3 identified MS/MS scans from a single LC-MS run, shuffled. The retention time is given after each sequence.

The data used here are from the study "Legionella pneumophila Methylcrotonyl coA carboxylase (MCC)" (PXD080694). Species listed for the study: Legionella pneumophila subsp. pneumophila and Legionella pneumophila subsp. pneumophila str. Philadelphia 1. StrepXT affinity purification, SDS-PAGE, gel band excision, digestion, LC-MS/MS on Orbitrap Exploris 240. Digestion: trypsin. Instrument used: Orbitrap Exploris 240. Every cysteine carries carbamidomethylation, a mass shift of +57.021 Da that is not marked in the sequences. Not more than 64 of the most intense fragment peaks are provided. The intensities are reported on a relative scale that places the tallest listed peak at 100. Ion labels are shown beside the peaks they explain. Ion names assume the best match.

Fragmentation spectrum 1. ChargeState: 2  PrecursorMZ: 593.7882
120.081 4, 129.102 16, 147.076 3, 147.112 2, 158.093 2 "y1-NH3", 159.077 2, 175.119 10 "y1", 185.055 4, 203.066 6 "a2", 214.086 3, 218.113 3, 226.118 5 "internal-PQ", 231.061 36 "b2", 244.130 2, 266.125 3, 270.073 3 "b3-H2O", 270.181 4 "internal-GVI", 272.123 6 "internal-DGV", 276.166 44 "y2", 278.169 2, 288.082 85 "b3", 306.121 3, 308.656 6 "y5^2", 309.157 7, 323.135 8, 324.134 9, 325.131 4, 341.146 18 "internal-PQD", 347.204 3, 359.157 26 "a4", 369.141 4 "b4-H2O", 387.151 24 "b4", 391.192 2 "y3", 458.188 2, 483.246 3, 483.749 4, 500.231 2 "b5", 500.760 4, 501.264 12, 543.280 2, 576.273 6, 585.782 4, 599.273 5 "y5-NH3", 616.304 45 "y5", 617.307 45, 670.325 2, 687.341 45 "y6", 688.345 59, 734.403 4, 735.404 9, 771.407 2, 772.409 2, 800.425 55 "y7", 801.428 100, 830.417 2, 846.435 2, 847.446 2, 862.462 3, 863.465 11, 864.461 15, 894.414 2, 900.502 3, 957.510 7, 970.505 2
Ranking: {"DDGVIAPQDTR": "99%"}
tR = 23.5 min

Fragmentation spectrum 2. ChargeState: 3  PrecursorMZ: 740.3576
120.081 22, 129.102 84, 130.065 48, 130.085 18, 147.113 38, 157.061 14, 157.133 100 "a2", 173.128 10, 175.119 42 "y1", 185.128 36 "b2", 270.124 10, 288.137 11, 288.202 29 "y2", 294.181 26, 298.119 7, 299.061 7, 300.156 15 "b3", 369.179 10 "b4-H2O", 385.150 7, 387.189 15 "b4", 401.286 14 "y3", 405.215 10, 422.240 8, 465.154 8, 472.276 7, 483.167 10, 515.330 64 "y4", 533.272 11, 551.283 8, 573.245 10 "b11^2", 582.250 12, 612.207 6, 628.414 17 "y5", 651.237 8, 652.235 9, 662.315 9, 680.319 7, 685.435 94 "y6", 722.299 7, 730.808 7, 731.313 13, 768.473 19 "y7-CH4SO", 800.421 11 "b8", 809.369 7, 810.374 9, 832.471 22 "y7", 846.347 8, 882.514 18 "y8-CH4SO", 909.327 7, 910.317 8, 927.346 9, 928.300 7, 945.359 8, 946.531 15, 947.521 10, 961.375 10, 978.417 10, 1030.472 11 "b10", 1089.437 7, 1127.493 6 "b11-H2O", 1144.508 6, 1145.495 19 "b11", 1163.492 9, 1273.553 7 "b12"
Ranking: {"ALDSLKGDN[+0.9840]DDQNM[+15.9949]GINILR": "95%"}
tR = 42.3 min

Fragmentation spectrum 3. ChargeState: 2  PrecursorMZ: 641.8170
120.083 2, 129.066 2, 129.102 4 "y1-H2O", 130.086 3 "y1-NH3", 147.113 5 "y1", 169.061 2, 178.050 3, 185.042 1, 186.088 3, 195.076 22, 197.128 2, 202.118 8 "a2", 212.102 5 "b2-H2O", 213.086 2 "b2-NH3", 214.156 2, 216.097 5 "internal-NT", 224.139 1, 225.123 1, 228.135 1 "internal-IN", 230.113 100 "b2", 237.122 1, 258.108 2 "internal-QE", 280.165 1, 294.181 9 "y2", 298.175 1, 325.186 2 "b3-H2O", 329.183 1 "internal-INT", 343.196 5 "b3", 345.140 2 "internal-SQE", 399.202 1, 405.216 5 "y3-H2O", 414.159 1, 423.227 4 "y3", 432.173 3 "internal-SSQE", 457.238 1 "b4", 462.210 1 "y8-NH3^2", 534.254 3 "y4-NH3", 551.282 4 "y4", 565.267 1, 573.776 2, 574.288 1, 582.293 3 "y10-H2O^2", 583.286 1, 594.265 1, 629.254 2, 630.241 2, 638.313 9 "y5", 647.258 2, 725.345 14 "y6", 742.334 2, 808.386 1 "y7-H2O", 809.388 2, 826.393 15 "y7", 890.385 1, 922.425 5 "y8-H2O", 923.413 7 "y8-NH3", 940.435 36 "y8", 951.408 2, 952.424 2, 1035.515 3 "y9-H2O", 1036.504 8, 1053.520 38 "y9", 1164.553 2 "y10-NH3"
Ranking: {"TQINTSSQEFK": "99%"}
tR = 24.1 min